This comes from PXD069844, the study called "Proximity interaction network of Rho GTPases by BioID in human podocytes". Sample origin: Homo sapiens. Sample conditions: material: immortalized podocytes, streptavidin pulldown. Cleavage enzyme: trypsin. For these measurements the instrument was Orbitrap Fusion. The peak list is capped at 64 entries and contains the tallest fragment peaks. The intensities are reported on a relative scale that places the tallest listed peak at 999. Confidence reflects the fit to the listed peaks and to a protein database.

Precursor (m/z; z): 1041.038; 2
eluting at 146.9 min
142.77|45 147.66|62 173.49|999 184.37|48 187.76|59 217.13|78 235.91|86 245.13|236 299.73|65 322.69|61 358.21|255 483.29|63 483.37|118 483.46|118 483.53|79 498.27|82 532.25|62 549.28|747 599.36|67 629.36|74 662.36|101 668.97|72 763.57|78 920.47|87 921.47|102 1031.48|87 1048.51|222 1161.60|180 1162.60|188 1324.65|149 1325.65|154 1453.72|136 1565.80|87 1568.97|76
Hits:
- ASPFLLQYIQEEIPNYR (0.90)
Chemical formula: C97H145N23O28
Matched intensity: 47%
Backbone bonds with an ion: 7 of 16
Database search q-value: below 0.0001
Protein match: Phosphoribosyl pyrophosphate synthase-associated protein 1 (PRPSAP1, Q14558)
Species: Homo sapiens
Annotation:
internal PFL	358.21
b5-H2O	498.27
y4-NH3	532.25
y4	549.28
b6	629.36
y5	662.36
y8-NH3	1031.48
y8	1048.51
y9	1161.60
y9 13C	1162.60
y10	1324.65
y10 13C	1325.65
y12	1565.80